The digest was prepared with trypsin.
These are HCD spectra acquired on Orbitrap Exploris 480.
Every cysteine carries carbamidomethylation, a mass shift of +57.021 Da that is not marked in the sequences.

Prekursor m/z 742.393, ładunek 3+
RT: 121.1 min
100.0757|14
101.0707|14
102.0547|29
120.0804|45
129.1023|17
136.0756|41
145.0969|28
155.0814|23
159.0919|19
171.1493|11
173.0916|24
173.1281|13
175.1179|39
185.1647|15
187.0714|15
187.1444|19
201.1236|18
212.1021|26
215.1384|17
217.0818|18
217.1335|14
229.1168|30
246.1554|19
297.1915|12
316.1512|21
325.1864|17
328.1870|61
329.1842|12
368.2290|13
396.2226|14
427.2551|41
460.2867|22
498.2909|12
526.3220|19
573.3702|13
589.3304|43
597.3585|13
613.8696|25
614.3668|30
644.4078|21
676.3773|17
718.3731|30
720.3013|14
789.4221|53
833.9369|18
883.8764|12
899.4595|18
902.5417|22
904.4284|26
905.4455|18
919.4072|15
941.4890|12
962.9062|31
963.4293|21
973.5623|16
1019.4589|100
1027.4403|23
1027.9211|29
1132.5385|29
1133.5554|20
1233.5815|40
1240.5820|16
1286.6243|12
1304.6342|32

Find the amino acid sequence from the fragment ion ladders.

Precursor neutral mass is 2224.157 Da (m/z 742.393, charge state 3+).

For the y series, read from the C-terminus and start from water plus a proton (19.018):
y1 175.1179: +156.1001 = R
y2 246.1554: +71.0375 = A
y4 460.2867: +214.1313 = a gap, perhaps L/I + T
y5 589.3304: +129.0437 = E
y6 718.3731: +129.0427 = E
y7 789.4221: +71.0490 = A
y9 1019.4589: +230.0368 = maybe D + D
y10 1132.5385: +113.0796 = L/I
y11 1233.5815: +101.0430 = T
y12 1304.6342: +71.0527 = A
The whole peptide (MH+) lies 920.53 above the last y ion, matching a stretch of undetermined residues

Beginning at a proton (1.007), read the b ions from the N-terminus:
b2 229.1168: +228.1095 = a gap, perhaps D + L/I, or E + V, or M + P
b3 328.1870: +99.0702 = V
b4 427.2551: +99.0681 = V
b5 526.3220: +99.0669 = V
b6 597.3585: +71.0365 = A

Across the two ladders, b 597.3585 to the complement of y 1304.6342: 324.18 = a stretch of undetermined residues

Combined: [gap 228.1095]VVVA[gap 324.18]ATL[gap 230.0368]AEE[gap 214.1313]AR. These steps give only the mass of each gap. Each L may be isoleucine.

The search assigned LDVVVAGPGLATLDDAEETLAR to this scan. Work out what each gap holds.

Gap 228.1095 -> LD (228.111)
Gap 324.18 -> GPGL (324.180)
Gap 230.0368 -> DD (230.054)
Gap 214.1313 -> TL (214.132)
Peptide mass: 2224.159 Da (calculated).

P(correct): 0.99
Interpreted peaks:
102.05	imm(E)
145.10	AT-CO internal
155.08	GP internal
173.09	AT internal
175.12	y1
187.07	DA internal
187.14	TL-CO internal
201.12	a2
212.10	GPG internal
215.14	TL internal
229.12	b2
246.16	y2
325.19	VAGP internal
328.19	b3
427.26	b4
460.29	y4
526.32	b5
589.33	y5
597.36	b6
718.37	y6
789.42	y7
904.43	y8
1019.46	y9
1132.54	y10
1233.58	y11
1286.62	y12-H2O
1304.63	y12